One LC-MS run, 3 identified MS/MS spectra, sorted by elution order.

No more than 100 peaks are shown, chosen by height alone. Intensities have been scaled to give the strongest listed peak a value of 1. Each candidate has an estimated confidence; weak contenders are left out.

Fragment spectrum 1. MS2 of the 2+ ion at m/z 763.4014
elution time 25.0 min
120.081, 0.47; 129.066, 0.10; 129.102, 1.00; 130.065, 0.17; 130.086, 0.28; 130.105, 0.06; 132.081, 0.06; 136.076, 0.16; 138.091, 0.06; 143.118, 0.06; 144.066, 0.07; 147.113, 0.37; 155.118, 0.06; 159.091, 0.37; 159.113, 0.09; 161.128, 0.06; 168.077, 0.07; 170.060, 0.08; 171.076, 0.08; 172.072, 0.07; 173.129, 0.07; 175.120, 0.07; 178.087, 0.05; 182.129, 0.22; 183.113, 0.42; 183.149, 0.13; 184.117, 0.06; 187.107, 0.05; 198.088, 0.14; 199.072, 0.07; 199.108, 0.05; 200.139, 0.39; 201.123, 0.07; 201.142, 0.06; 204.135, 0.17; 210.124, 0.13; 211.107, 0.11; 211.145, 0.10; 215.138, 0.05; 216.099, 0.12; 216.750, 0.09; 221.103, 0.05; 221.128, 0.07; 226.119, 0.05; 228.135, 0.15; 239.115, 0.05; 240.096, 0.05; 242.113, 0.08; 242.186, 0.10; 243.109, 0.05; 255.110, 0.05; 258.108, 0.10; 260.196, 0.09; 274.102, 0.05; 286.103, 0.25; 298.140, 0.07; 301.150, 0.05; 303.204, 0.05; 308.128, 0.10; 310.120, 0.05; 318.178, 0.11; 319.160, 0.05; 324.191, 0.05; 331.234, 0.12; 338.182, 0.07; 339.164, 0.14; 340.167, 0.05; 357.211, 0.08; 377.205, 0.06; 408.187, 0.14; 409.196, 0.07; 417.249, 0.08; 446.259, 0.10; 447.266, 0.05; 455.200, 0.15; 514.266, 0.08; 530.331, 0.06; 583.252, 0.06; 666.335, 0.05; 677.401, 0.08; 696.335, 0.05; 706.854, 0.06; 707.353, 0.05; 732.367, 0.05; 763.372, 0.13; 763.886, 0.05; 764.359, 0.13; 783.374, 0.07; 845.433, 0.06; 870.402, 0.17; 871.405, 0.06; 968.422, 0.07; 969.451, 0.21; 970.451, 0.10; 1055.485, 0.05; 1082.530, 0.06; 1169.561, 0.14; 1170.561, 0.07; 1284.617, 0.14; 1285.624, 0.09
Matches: {"LKDSLVSSLQFC[+58.0055]K": "90%"}
Protein: Cleavage and polyadenylation specificity factor subunit 2 (Cpsf2, O35218)
Precursor neutral mass: 1524.788 Da
Annotated peaks:
147.113	y1+
308.128	y2+
455.200	y3+
583.252	y4+
696.335	y5+
783.374	y6+
870.402	y7+
1284.617	y11+
706.854	y12++
242.186	b2+
357.211	b3+
129.102	y1-H2O+
130.086	y1-NH3+
120.081	immonium F
130.105	y1-H2O+ iso1
707.353	y12++ iso1
871.405	y7+ iso1
1285.624	y11+ iso1

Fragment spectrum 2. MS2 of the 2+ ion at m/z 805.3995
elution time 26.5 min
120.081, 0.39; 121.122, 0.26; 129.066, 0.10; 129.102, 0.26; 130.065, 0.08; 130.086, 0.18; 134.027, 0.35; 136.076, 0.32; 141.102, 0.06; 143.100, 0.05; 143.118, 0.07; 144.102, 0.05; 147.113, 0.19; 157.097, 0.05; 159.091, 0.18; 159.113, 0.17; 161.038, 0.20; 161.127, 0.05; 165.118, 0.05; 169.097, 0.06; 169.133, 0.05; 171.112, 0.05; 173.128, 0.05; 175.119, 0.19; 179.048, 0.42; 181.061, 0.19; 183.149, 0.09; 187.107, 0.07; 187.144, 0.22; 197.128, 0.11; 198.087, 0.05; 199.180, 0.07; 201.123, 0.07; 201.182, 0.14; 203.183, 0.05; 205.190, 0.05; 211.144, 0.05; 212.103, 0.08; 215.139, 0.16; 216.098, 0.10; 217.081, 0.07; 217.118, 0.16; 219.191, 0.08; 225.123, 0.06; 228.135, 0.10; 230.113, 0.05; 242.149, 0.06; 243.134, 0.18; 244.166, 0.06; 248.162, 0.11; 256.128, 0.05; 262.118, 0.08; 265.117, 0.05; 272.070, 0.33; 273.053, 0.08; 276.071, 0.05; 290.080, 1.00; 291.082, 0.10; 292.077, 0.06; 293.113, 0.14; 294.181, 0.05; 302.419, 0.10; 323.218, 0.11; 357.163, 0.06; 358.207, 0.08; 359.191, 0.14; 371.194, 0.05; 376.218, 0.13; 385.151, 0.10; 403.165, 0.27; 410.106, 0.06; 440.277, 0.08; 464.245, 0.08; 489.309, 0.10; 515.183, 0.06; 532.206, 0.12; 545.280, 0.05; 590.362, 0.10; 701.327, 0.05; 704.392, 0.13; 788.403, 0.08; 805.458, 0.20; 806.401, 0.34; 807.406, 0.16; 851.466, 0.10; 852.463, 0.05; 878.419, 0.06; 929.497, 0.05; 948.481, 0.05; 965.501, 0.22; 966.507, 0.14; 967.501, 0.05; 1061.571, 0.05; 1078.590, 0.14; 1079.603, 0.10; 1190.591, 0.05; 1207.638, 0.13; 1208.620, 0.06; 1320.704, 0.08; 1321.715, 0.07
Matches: {"C[+58.0055]QLEINFNTLQTK": "90%"}
Precursor neutral mass: 1608.784 Da
Annotated peaks:
147.113	y1+
248.162	y2+
376.218	y3+
489.309	y4+
590.362	y5+
704.392	y6+
851.466	y7+
965.501	y8+
1078.590	y9+
1207.638	y10+
1320.704	y11+
290.080	b2+
403.165	b3+
532.206	b4+
129.102	y1-H2O+
130.086	y1-NH3+
358.207	y3-H2O+
359.191	y3-NH3+
948.481	y8-NH3+
1061.571	y9-NH3+
1190.591	y10-NH3+
272.070	b2-H2O+
273.053	b2-NH3+
385.151	b3-H2O+
515.183	b4-NH3+
134.027	a1+
187.144	int TL-CO
197.128	int TL-H2O
198.087	int NT-H2O
212.103	int QT-H2O
215.139	int TL
216.098	int NT
225.123	int LE-H2O
228.135	int IN
230.113	int QT
242.149	int QL
243.134	int LE
262.118	int NF
371.194	int QLE
120.081	immonium F
291.082	b2+ iso1
852.463	y7+ iso1
966.507	y8+ iso1
1079.603	y9+ iso1
1321.715	y11+ iso1

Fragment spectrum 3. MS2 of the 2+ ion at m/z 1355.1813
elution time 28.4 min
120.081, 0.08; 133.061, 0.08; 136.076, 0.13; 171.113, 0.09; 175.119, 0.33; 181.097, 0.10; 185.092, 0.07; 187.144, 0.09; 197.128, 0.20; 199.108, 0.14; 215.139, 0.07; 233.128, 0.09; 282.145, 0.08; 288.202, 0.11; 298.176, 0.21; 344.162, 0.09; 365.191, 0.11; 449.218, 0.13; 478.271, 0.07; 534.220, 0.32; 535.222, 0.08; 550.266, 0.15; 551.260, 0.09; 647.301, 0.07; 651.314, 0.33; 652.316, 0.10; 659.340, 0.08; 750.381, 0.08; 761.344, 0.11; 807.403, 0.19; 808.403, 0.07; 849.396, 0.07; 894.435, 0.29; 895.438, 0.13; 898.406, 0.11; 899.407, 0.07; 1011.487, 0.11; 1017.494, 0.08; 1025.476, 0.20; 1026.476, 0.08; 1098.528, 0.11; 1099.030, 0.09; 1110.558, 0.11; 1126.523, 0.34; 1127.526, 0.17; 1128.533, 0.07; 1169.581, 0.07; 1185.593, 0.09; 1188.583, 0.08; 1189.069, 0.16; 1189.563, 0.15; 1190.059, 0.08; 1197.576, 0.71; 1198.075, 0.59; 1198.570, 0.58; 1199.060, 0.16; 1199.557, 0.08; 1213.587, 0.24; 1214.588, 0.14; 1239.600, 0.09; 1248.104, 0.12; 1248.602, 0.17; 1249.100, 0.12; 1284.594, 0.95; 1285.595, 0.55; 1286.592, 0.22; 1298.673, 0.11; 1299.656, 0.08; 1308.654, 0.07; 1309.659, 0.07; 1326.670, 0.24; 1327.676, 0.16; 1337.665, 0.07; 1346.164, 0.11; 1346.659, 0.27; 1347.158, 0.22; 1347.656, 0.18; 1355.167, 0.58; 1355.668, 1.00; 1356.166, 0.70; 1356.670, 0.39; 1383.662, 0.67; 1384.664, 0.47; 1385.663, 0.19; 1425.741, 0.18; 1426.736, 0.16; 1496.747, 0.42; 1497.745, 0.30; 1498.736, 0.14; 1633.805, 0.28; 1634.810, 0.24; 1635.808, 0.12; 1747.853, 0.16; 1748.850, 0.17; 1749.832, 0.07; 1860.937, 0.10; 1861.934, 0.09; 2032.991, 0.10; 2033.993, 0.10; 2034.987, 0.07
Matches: {"LTTPTYGDLNHLVSATMSGVTTC[+58.0055]LR": "90%"}
Precursor neutral mass: 2708.348 Da
Annotated peaks:
175.119	y1+
288.202	y2+
449.218	y3+
550.266	y4+
651.314	y5+
750.381	y6+
807.403	y7+
894.435	y8+
1025.476	y9+
1126.523	y10+
1284.594	y12+
1383.662	y13+
1496.747	y14+
1633.805	y15+
1747.853	y16+
1860.937	y17+
2032.991	y19+
1098.528	y20++
1248.104	y23++
215.139	b2+
849.396	b8+
1213.587	b11+
1326.670	b12+
1425.741	b13+
1189.069	y22-NH3++
197.128	b2-H2O+
298.176	b3-H2O+
659.340	b6-H2O+
1308.654	b12-H2O+
187.144	a2+
1185.593	a11+
1298.673	a12+
1346.164	prec-H2O++
1346.659	prec-NH3++
1355.167	prec++
171.113	int TP-CO
181.097	int TP-H2O
199.108	int TP
365.191	int LNH
534.220	int PTYGD
647.301	int PTYGDL
136.076	immonium Y
535.222	int PTYGD iso1
652.316	y5+ iso1
808.403	y7+ iso1
895.438	y8+ iso1
1026.476	y9+ iso1
1099.030	y20++ iso1
1127.526	y10+ iso1
1128.533	y10+ iso2
1189.563	y22-NH3++ iso1
1190.059	y22-NH3++ iso2
1214.588	b11+ iso1
1248.602	y23++ iso1
1249.100	y23++ iso2
1285.595	y12+ iso1
1286.592	y12+ iso2
1309.659	b12-H2O+ iso1
1327.676	b12+ iso1
1347.158	prec-NH3++ iso1
1347.656	prec-NH3++ iso2
1355.668	prec++ iso1
1356.166	prec++ iso2
1356.670	prec++ iso3
1384.664	y13+ iso1
1385.663	y13+ iso2
1426.736	b13+ iso1
1497.745	y14+ iso1
1498.736	y14+ iso2
1634.810	y15+ iso1
1635.808	y15+ iso2
1748.850	y16+ iso1
1861.934	y17+ iso1
2033.993	y19+ iso1
2034.987	y19+ iso2

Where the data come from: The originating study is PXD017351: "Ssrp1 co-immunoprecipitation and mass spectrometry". Species of origin: Mus musculus. Sample details: strain: E14 embryonic stem cells; material: cells; treatment: control: 3HA tag only (empty pCAG-3HA); extract: anti-HA immunoprecipitation. The proteins had been digested by trypsin. Spectra from Q Exactive, fragmentation method HCD.